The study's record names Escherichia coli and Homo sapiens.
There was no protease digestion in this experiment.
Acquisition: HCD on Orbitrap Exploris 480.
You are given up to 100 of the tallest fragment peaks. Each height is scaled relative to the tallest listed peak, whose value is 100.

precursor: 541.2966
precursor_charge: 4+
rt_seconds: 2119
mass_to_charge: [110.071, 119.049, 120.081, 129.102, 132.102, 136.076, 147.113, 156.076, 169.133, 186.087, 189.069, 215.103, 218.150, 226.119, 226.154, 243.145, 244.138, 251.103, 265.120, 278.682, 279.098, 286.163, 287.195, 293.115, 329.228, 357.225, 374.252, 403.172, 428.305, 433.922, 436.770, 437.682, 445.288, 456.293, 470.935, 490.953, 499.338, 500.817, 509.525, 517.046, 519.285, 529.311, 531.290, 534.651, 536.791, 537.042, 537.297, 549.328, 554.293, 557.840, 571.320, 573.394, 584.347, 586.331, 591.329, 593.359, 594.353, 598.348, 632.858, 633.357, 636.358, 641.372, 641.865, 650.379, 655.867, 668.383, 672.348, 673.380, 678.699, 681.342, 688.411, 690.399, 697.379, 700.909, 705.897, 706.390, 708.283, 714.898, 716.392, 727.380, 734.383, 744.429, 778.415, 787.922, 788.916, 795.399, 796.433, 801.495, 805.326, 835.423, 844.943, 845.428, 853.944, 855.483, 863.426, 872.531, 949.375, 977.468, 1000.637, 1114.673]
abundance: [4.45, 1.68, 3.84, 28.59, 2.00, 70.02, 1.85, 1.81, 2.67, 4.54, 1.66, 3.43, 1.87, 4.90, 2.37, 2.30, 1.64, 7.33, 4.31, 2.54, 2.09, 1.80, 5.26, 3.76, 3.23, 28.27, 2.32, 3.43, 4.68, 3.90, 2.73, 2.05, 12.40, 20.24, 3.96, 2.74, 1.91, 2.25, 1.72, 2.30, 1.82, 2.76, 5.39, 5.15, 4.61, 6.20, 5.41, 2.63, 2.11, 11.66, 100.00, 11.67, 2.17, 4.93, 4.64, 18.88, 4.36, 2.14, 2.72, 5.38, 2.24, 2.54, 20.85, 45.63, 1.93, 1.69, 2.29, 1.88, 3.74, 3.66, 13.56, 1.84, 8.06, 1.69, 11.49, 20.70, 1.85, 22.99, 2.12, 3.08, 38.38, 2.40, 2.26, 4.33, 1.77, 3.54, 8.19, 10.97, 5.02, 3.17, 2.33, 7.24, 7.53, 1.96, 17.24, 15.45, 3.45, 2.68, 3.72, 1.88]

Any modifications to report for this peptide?
No modification to report.

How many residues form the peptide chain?
Length: 19 residues.

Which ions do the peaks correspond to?
147.113 = y1; 218.150 = y2; 374.252 = y3; 445.288 = y4; 287.195 = y5 2+; 688.411 = y6; 801.495 = y7; 872.531 = y8; 436.770 = y8 2+; 500.817 = y9 2+; 1114.673 = y10; 557.840 = y10 2+; 593.359 = y11 2+; 650.379 = y12 2+; 433.922 = y12 3+; 714.898 = y13 2+; 796.433 = y14 2+; 531.290 = y14 3+; 853.944 = y15 2+; 244.138 = b2; 357.225 = b3; 456.293 = b4; 571.320 = b5; 286.163 = b5 2+; 734.383 = b6; 863.426 = b7; 977.468 = b8; 681.342 = b12 2+; 795.399 = b14 2+; 129.102 = y1-H2O; 278.682 = y5-NH3 2+; 549.328 = y10-NH3 2+; 584.347 = y11-H2O 2+; 641.372 = y12-H2O 2+; 641.865 = y12-NH3 2+; 705.897 = y13-H2O 2+; 706.390 = y13-NH3 2+; 787.922 = y14-NH3 2+; 844.943 = y15-H2O 2+; 554.293 = b5-NH3; 329.228 = a3; 536.791 = precursor-H2O 4+; 537.042 = precursor-NH3 4+; 186.087 = NA internal; 215.103 = VD internal; 243.145 = NK internal; 251.103 = DY-CO internal; 265.120 = YE-CO internal; 279.098 = DY internal; 293.115 = YE internal; 136.076 = imm(Y); 537.297 = precursor-NH3 4+ isotope

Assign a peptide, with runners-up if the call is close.
#1 RSLVDYENANKALDKARAK, probability 0.99